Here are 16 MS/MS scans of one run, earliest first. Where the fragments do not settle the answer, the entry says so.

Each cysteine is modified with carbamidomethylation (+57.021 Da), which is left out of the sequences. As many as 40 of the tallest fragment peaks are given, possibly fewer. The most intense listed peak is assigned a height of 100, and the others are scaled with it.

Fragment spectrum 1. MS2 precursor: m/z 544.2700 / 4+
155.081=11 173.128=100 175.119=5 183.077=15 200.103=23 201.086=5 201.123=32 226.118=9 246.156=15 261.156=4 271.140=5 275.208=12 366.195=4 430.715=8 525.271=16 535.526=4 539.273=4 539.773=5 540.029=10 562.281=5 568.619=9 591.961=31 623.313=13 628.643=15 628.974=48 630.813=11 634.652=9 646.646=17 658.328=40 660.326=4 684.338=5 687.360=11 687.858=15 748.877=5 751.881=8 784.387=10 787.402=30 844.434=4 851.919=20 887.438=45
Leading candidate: SLAQ(+0.98)AEAEKQKEEAEREAR [favoured, 70%] or SLAQAEAEKQKEEAEREAR with an M+1 precursor [outside chance, 25%]
The 1 Da shift has two readings: isotope or deamidation.
From protein: Plectin (PLEC, Q15149)
Marked peaks, assuming the first: y1 +R = 175.119, y2 +A = 246.156, y6++ = 366.195, y7++ +E = 430.715, y10++ +QKE = 623.313, y11++ +K = 687.360, y12++ +E = 751.881, y13++ +A = 787.402, y13+++ = 525.271, y14++ +E = 851.919, y15++ +A = 887.438, y15+++ = 591.961, b2 +SL = 201.123, a2 = 173.128, precursor-H2O++++ = 539.773, internal AQ(+0.98) = 201.086, y11++ 13C = 687.858

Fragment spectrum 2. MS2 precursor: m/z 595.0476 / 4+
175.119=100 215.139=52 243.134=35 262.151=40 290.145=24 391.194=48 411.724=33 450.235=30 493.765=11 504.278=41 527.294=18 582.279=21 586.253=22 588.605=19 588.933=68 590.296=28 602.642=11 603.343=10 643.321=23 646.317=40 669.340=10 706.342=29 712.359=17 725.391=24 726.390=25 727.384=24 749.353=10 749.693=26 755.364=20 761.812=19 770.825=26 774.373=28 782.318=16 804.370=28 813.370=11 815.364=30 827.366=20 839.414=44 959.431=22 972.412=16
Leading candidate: LEEAEKAADESERGMKVIESR [secure, 99%]
Modified residues: none
Elemental formula: C97H165N29O38S
Explained intensity: 39%
From protein: Tropomyosin alpha-1 chain (TPM1, P09493)
Order taken from the database: A4-E5, A7-K16
Marked peaks: y1 +R = 175.119, y2 +S = 262.151, y3 +E = 391.194, y4 +I = 504.278, y5 +V = 603.343, y15++ = 839.414, y16+++ +K = 602.642, y18+++ +AE = 669.340, y20+++ +EE = 755.364, b2 +LE = 243.134, b15-NH3++ = 815.364, a2 = 215.139

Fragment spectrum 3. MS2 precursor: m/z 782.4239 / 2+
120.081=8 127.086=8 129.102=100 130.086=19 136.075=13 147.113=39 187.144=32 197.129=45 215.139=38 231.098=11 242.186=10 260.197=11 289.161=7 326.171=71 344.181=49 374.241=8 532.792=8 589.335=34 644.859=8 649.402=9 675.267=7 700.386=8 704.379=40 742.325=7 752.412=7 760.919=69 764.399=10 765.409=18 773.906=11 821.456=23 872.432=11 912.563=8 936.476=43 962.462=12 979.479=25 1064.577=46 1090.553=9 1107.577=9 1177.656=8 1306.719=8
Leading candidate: (+43.01)-ITEIKDGDFKNLK [secure, 99%]
Modified residues: carbamylation on the N-terminus
Elemental formula: C69H114N18O23
Explained intensity: 62%
From protein: Decorin (DCN, P07585)
Order taken from the database: G7-D8, F9-K10
Marked peaks: y1 +K = 147.113, y2 +L = 260.197, y3 +N = 374.241, y5 +FK = 649.402, y7 +GD = 821.456, y8 +D = 936.476, y9 +K = 1064.577, y9++ = 532.792, y10 +I = 1177.656, y10++ = 589.335, y11 +E = 1306.719, y12++ +T = 704.379, y1-NH3 = 130.086, y2-H2O = 242.186, y11-H2O++ = 644.859, a1 = 129.102, precursor-NH3++ = 773.906, internal TE = 231.098, internal TEI-H2O = 326.171, internal TEI = 344.181, imm(F) = 120.081

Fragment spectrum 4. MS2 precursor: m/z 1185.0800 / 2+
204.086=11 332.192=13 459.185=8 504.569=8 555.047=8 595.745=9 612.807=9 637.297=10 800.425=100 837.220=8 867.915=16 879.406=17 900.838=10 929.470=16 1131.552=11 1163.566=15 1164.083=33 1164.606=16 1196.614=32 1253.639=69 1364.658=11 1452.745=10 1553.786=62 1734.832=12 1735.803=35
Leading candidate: (+43.01)-SQGDASKVTAQGPGLEPSGNIANK [probable, 85%]
Modified residues: carbamylation on the N-terminus
Elemental formula: C97H161N31O38
Explained intensity: 63%
From protein: Filamin-A (FLNA, P21333)
Order taken from the database: S1-V8, A10-Q11, P13-L15, P17-I21, A22-K24
Marked peaks: y3 +ANK = 332.192, y8 = 800.425, y9 +E = 929.470, y12 +PGL = 1196.614, y13 +G = 1253.639, y15 +AQ = 1452.745, y16 +T = 1553.786, y14-NH3 = 1364.658, b18-H2O = 1735.803

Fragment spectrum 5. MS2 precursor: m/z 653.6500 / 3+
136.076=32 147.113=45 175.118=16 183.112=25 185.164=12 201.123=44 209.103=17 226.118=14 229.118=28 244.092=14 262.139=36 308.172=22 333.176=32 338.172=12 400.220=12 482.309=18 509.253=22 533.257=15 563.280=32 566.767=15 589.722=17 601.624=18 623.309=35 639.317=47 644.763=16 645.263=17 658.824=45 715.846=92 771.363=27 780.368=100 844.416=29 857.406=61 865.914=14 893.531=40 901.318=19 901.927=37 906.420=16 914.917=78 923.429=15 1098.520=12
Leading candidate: (+43.01)-LDKENALDRAEQAEADK [uncertain, 50%] or (+43.01)-LDKENAIDRAEQAEADK [uncertain, 50%]
I/L variants: identical fragment masses.
Marked peaks, assuming the first: y1 +K = 147.113, y2 +D = 262.139, y3 +A = 333.176, y5 +AE = 533.257, y9++ = 509.253, y10++ +D = 566.767, y11++ +L = 623.309, y12++ +A = 658.824, y13++ +N = 715.846, y14++ +E = 780.368, y15++ +K = 844.416, y15+++ = 563.280, y16++ +D = 901.927, y16+++ = 601.624, b3 +(+43.01)-LDK = 400.220, y14-H2O++ = 771.363, internal LD-CO = 201.123, internal LD = 229.118, internal EN = 244.092

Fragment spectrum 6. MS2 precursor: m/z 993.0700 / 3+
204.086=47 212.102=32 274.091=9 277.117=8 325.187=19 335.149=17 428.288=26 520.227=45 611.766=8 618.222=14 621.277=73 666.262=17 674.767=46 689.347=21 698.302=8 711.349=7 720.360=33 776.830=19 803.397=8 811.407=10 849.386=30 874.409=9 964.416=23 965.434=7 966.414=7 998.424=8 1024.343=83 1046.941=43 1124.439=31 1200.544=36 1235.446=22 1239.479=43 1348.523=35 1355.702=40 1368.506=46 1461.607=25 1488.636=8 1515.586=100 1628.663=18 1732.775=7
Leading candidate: KCDCSGNSDPNLIFEDCDEVTGQCR with an M+1 precursor [probable, 90%]
Modified residues: only the fixed ones
Elemental formula: C116H182N36O48S4
Explained intensity: 67%
From protein: Laminin subunit alpha-4 (LAMA4, Q16363)
Order taken from the database: K1-D9, P10-N11, E19-V20, G22-Q23, C24-R25
Marked peaks: y2 +CR = 335.149, y4 +GQ = 520.227, y5 +T = 621.277, y7 +EV = 849.386, y8 +D = 964.416, y9 +C = 1124.439, y10 +D = 1239.479, y11 +E = 1368.506, y12 +F = 1515.586, y13 +I = 1628.663, b9 = 1024.343, b11 +PN = 1235.446, b11++ = 618.222, b12 +L = 1348.523, b12++ = 674.767, b13 +I = 1461.607, b12-NH3++ = 666.262, internal PN = 212.102, internal FE = 277.117, internal PNL = 325.187

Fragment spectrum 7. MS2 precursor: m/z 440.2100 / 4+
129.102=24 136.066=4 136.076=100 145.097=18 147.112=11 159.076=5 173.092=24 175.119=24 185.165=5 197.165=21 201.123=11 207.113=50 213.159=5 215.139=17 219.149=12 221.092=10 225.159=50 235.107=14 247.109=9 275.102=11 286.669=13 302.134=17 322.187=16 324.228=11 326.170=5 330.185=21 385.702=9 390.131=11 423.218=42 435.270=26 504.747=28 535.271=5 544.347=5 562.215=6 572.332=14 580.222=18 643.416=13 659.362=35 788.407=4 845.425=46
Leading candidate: TAEYDVAYGESHLFR [secure, 99%]
Modified residues: none
Elemental formula: C79H112N20O26
Explained intensity: 70%
From protein: Collagen alpha-1(VI) chain (COL6A1, P12109)
Order taken from the database: T1-A2, Y4-D5, V6-A7
Marked peaks: y1 +R = 175.119, y2 +F = 322.187, y3 +L = 435.270, y4 +H = 572.332, y4++ = 286.669, y5 +S = 659.362, y5++ = 330.185, y6 +E = 788.407, y7 +G = 845.425, y7++ = 423.218, y8++ +Y = 504.747, b2 +TA = 173.092, b3 +E = 302.134, b5 +YD = 580.222, y6-H2O++ = 385.702, b5-H2O = 562.215, a2 = 145.097, internal AY-CO = 207.113, internal YG = 221.092, internal AY = 235.107, imm(Y) = 136.076

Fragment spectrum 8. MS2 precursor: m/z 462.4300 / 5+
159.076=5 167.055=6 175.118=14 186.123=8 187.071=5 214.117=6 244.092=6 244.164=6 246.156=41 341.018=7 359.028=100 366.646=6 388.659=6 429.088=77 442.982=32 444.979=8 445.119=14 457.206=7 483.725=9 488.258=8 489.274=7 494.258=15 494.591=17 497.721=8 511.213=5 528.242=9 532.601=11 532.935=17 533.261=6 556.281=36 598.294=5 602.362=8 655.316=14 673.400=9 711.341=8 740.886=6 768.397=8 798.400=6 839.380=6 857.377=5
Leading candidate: NVQDAIADAEQRGEHALKDAR with an M+1 precursor [favoured, 75%] or NVQ(+0.98)DAIADAEQRGEHALKDAR [outside chance, 5%]
The 1 Da shift has two readings: isotope or deamidation.
Marked peaks, assuming the first: y1 +R = 175.118, y2 +A = 246.156, y4 +KD = 489.274, y5 +L = 602.362, y6 +A = 673.400, y13++ = 740.886, y13+++ = 494.258, y14++ +D = 798.400, y14+++ = 532.601, y15+++ +A = 556.281, b2 +NV = 214.117, b4 +QD = 457.206, b5 +A = 528.242, b5-NH3 = 511.213, a2 = 186.123, y13+++ 13C = 494.591, y14+++ 13C = 532.935

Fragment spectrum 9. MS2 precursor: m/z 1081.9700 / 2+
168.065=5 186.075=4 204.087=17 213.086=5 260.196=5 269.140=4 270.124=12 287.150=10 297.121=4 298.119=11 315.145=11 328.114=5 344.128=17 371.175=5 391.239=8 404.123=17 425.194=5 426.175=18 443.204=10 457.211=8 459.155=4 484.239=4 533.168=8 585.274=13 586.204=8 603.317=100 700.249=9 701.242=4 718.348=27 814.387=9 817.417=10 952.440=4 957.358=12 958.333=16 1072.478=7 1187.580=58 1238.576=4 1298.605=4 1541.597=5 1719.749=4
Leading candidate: QWQCDQEPCLVDPDMIK with an M+1 precursor [probable, 90%]
Modified residues: only the fixed ones
Elemental formula: C91H140N24O31S3
Explained intensity: 86%
From protein: Tubulointerstitial nephritis antigen-like (TINAGL1, Q9GZM7)
Order taken from the database: Q1-W2, C4-E7, P8-L10, P13-D14, I16-K17
Marked peaks: y2 +IK = 260.196, y3 +M = 391.239, y5 +PD = 603.317, y6 +D = 718.348, y7 +V = 817.417, y10 +PCL = 1187.580, y14 = 1719.749, b2 +QW = 315.145, b3 +Q = 443.204, y11-H2O = 1298.605, b2-NH3 = 298.119, b3-H2O = 425.194, b3-NH3 = 426.175, b4-NH3 = 586.204, b5-H2O = 700.249, b5-NH3 = 701.242, b7-H2O = 957.358, b7-NH3 = 958.333, b12-H2O = 1541.597, a2 = 287.150, precursor-H2O++ = 1072.478, internal DP = 213.086, internal DPD = 328.114, internal PDM = 344.128, internal PCL = 371.175, internal QCD = 404.123, internal PDMI = 457.211, internal DPDM = 459.155, internal CDQE = 533.168, internal PCLVD = 585.274

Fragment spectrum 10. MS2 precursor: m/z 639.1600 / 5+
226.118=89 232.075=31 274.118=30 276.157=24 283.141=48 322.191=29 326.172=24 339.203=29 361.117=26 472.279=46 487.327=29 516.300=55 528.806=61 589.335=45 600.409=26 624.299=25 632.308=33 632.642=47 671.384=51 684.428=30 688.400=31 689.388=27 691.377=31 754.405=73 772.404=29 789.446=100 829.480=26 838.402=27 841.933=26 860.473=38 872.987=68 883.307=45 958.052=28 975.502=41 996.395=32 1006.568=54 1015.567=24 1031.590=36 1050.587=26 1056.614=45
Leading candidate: TKLEPGQPQLSPGISTIHLHPQFPVVIEK with an M+1 precursor [probable, 90%]
Modified residues: none
Elemental formula: C147H236N38O41
Explained intensity: 38%
From protein: Latent-transforming growth factor beta-binding protein 1 (LTBP1, Q14766)
Order taken from the database: T1-E4, P5-Q7, P8-S11, G13-I14, T16-H20, P21-F23, P24-I27
Marked peaks: y2 +EK = 276.157, y6 = 684.428, y9 +PQF = 1056.614, y9++ = 528.806, y14++ = 829.480, y15++ +S = 872.987, y17++ +GI = 958.052, y18++ +P = 1006.568, y18+++ = 671.384, b4 = 472.279, b7 +PGQ = 754.405, b28+++ = 1015.567, internal PGQ = 283.141, internal PQL = 339.203

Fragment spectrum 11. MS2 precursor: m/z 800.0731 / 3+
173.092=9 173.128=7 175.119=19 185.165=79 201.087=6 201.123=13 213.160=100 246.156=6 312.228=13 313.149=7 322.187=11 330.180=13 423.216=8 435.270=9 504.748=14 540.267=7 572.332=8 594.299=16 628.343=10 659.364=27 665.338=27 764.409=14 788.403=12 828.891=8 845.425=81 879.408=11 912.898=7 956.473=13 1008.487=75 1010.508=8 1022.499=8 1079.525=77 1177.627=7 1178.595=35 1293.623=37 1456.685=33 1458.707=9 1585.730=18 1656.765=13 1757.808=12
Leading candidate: (+43.01)-VLVTGKTAEYDVAYGESHLFR [favoured, 80%] or VLVTGK(+43.01)TAEYDVAYGESHLFR [outside chance, 20%]
The site of the modification is ambiguous.
From protein: Collagen alpha-1(VI) chain (COL6A1, P12109)
Marked peaks, assuming the first: y1 +R = 175.119, y2 +F = 322.187, y3 +L = 435.270, y4 +H = 572.332, y5 +S = 659.364, y6 +E = 788.403, y7 +G = 845.425, y7++ = 423.216, y8 +Y = 1008.487, y8++ = 504.748, y9 +A = 1079.525, y9++ = 540.267, y10 +V = 1178.595, y11 +D = 1293.623, y12 +Y = 1456.685, y13 +E = 1585.730, y14 +A = 1656.765, y14++ = 828.891, y15 +T = 1757.808, y15++ = 879.408, y18++ +TGK = 1022.499, internal TA = 173.092, internal VT-CO = 173.128, internal LV-CO = 185.165, internal AE = 201.087, internal VT = 201.123, internal LV = 213.160

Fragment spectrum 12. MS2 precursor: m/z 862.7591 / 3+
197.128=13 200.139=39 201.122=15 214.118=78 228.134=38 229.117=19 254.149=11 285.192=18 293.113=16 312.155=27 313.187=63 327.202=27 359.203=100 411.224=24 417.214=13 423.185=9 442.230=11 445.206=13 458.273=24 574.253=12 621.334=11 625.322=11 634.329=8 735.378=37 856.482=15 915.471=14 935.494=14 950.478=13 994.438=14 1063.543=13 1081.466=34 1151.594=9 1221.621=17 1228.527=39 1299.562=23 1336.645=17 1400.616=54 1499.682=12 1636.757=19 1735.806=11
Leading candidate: (+42.01)-GLVEPVDVVDNADGTQTVNYVPSR [probable, 90%]
Modified residues: acetylation on the N-terminus
Elemental formula: C111H176N30O41
Explained intensity: 33%
From protein: Filamin-A (FLNA, P21333)
Order taken from the database: G1-V9, D10-A12, G14-T15, T17-V18, P22-R24
Marked peaks: y3 +PSR = 359.203, y4 +V = 458.273, y5 +Y = 621.334, y6 +N = 735.378, y8 +TV = 935.494, y9 +Q = 1063.543, y11 +GT = 1221.621, y12 +D = 1336.645, y15 +DNA = 1636.757, internal PVD = 312.155, internal PVDV = 411.224, internal PVDVVD = 625.322

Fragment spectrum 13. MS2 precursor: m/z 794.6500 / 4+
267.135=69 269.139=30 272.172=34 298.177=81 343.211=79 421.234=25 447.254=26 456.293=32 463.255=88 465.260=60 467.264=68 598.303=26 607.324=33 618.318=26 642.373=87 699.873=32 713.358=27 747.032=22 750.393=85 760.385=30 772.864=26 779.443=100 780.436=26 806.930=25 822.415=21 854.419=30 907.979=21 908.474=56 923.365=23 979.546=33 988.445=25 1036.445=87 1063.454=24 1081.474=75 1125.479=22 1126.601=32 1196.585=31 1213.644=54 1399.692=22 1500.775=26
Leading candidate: QKTGLDSPTGIDFSDITANSFTVHWIAPR with an M+1 precursor [uncertain, 60%] or Q(+0.98)KTGLDSPTGIDFSDITANSFTVHWIAPR [outside chance, 30%]
From protein: Fibronectin (FN1, P02751)
Marked peaks, assuming the first: y2 +PR = 272.172, y3 +A = 343.211, y4 +I = 456.293, y5 +W = 642.373, y6 +H = 779.443, y8 +TV = 979.546, y9 +F = 1126.601, y10 +S = 1213.644, y10++ = 607.324, y12++ +AN = 699.873, y13++ +T = 750.393, y14++ +I = 806.930, y16++ +SD = 907.979, b7-NH3 = 713.358, b12-NH3 = 1196.585, b12-H2O++ = 598.303, b15-H2O++ = 772.864, y16++ 13C = 908.474

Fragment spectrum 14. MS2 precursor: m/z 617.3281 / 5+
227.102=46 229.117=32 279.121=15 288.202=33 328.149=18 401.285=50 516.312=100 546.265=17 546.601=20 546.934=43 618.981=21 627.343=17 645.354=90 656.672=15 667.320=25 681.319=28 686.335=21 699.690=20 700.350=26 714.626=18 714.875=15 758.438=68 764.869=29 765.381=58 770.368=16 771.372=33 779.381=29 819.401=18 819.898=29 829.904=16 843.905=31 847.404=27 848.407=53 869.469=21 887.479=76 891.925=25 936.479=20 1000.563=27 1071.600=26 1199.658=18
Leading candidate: DLPETLN(+0.98)ELHLDHNKIQAIELEDLLR [uncertain, 45%] or DLPETLNELHLDHN(+0.98)KIQAIELEDLLR [outside chance, 30%] or DLPETLNELHLDHNKIQAIELEDLLR with an M+1 precursor [outside chance, 10%]
From protein: Biglycan (BGN, P21810)
Marked peaks, assuming the first: y2 +LR = 288.202, y3 +L = 401.285, y4 +D = 516.312, y5 +E = 645.354, y6 +L = 758.438, y7 +E = 887.479, y8 +I = 1000.563, y9 +A = 1071.600, y10 +Q = 1199.658, b2 +DL = 229.117, b13++ = 764.869, y5-H2O = 627.343, y7-H2O = 869.469, internal PE = 227.102, internal PET = 328.149

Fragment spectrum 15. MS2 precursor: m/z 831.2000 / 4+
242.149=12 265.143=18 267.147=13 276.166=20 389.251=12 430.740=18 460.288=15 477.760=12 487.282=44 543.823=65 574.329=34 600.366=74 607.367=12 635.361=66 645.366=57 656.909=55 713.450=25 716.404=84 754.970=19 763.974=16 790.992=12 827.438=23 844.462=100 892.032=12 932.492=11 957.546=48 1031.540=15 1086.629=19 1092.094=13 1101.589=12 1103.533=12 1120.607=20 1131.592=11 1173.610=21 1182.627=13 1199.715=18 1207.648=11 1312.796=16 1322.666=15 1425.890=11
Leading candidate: IREHVPQLLLLLTAGQSEDSYLQAANALTR with an M+1 precursor [favoured, 75%] or IREHVPQLLLLLTAGQ(+0.98)SEDSYLQAANALTR [outside chance, 15%]
The 1 Da shift has two readings: isotope or deamidation.
From protein: Collagen alpha-3(VI) chain (COL6A3, P12111)
Marked peaks, assuming the first: y2 +TR = 276.166, y3 +L = 389.251, y4 +A = 460.288, y5 +N = 574.329, y6 +A = 645.366, y7 +A = 716.404, y8 +Q = 844.462, y9 +L = 957.546, y10 +Y = 1120.607, y11 +S = 1207.648, y12 +D = 1322.666, b5 = 635.361, b7++ +PQ = 430.740, b8++ +L = 487.282, b9++ +L = 543.823, b10 +L = 1199.715, b10++ = 600.366, b11 +L = 1312.796, b11++ = 656.909, b12 +L = 1425.890, b12++ = 713.450, b13++ +T = 763.974, b16++ +AGQ = 892.032, b21++ = 1182.627, y8-NH3 = 827.438, b13-H2O++ = 754.970, b20-H2O++ = 1092.094, a5 = 607.367, internal QL = 242.149

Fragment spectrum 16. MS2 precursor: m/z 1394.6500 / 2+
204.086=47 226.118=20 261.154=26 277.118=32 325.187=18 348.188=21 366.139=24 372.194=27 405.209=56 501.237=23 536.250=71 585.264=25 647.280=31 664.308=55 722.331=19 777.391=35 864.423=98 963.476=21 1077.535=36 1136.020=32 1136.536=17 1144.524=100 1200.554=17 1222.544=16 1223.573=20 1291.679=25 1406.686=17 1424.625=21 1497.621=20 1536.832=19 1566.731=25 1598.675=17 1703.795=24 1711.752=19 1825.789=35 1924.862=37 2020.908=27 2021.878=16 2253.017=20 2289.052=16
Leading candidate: (-17.03)-QIFEPGLGMEHCDTLNVSLQMGSNK [probable, 90%]
Modified residues: cyclisation to pyroglutamate on the N-terminus
Elemental formula: C118H186N32O40S3
Explained intensity: 80%
From protein: Calponin-1 (CNN1, P51911)
Order taken from the database: Q1-F3, P5-L7, G8-E10, N24-K25
Marked peaks: y2 +NK = 261.154, y3 +S = 348.188, y4 +G = 405.209, y5 +M = 536.250, y6 +Q = 664.308, y7 +L = 777.391, y8 +S = 864.423, y9 +V = 963.476, y10 +N = 1077.535, y12 +TL = 1291.679, y13 +D = 1406.686, y14 +C = 1566.731, y15 +H = 1703.795, y18 +GME = 2020.908, y21++ +PGL = 1144.524, b3 +(-17.03)-QIF = 372.194, b4 +E = 501.237, b11 = 1222.544, b13 +CD = 1497.621, b14 +T = 1598.675, b15 +L = 1711.752, b16 +N = 1825.789, b17 +V = 1924.862, b20 +SLQ = 2253.017, y6-NH3 = 647.280, y21-NH3++ = 1136.020, y22-NH3++ = 1200.554, internal FE = 277.118, internal PGLG = 325.187

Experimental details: The analysed material came from Homo sapiens. Extracellular matrix remodelling in varicose saphenous veins was compared with normal saphenous veins using proteomics. ECM proteins were sequentially extracted with NaCl and guanidine hydrochloride from tissue of six patients per group. Experimental condition: material: saphenous vein tissue; clinical group: normal saphenous vein; extract: 4 M guanidine hydrochloride extract. The proteins underwent trypsin digestion. MS/MS fragmentation: HCD.